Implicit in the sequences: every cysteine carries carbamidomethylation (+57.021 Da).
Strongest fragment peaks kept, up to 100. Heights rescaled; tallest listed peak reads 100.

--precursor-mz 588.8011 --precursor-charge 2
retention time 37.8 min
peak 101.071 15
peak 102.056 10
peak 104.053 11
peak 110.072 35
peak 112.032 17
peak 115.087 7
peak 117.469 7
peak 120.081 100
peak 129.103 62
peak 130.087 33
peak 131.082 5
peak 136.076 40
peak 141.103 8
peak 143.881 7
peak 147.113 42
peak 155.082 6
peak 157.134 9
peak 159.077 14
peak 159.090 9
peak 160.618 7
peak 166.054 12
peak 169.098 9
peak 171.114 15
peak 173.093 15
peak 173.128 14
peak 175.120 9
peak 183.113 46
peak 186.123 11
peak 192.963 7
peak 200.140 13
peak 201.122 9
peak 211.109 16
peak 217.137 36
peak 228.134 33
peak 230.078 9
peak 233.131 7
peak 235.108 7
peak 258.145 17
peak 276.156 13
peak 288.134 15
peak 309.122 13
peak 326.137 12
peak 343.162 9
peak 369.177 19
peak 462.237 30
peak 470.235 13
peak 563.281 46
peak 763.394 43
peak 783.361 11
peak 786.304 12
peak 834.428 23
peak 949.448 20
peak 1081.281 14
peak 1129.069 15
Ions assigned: 147.113 = y1 +K; 276.156 = y2 +E; 462.237 = y3 +W; 563.281 = y4 +T; 763.394 = y6 +SL; 834.428 = y7 +A; 949.448 = y8 +D; 228.134 = b2 +LN; 343.162 = b3 +D; 129.103 = y1-H2O; 130.087 = y1-NH3; 258.145 = y2-H2O; 211.109 = b2-NH3; 326.137 = b3-NH3; 200.140 = a2; 102.056 = imm. E; 159.090 = imm. W
Match: LNDASLTWEK (confident, 99%)
Formula: C52H81N13O18; Calculated mass: 1175.5823 Da; Precursor error: +4.6 ppm; Cleavages seen: 7 of 9; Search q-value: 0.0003; Protein match: Elongation factor 4 (lepA, S6A4P4); Location: 322-331; Neutral mass: 1175.588 Da; Stretches of unproven order: L1-N2, S5-L6

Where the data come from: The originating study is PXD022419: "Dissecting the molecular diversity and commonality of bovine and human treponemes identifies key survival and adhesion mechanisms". The sample: organism: Treponema pedis; material: cell pellet. The peptides result from digestion with trypsin. Instrument used: Q Exactive.